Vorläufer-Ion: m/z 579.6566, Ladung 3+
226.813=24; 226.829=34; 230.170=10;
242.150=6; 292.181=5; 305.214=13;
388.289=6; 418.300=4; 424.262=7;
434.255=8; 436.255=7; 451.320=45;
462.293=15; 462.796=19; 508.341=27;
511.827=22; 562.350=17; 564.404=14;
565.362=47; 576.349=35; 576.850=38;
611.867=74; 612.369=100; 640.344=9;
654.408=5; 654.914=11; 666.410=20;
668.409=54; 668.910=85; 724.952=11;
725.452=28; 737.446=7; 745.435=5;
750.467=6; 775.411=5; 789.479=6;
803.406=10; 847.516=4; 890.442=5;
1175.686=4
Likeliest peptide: (tmtpro)-MFGYSPGELK(tmtpro)
Probability: 90%
Could also be: none close
Modifications: a TMTpro tag on the N-terminus and a TMTpro tag on K10
Chemical formula: C68[13C]14H127N13[15N]4O21S
Share of listed intensity explained: 15%
Bond coverage: 7 of 9
Taxon: Bdellovibrio bacteriovorus
Neutral mass: 1735.948 Da
Order not fixed by the main ion series: F2-G3, G7-E8
Peak identities: intact tag at 305.214; y5^2 at 424.262; b1 at 436.255; y1 at 451.320; y2 at 564.404; b3 at 640.344; y4 at 750.467; a4 at 775.411; b4 at 803.406; y5 at 847.516; b5 at 890.442

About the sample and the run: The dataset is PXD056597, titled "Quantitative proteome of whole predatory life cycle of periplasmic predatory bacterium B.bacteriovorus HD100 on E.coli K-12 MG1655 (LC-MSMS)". Organism of origin: Bdellovibrio bacteriovorus HD100. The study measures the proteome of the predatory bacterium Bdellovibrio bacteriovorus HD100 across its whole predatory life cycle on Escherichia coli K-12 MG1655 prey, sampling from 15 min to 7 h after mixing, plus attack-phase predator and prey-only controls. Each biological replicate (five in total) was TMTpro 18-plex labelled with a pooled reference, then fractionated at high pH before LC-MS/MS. Sample details: strain: HD100 and K-12 MG1655; material: cell pellet; genotype: wild type; medium: Ca/HEPES buffer. Proteins were cut into peptides with trypsin. Spectrometer: Orbitrap Fusion Lumos.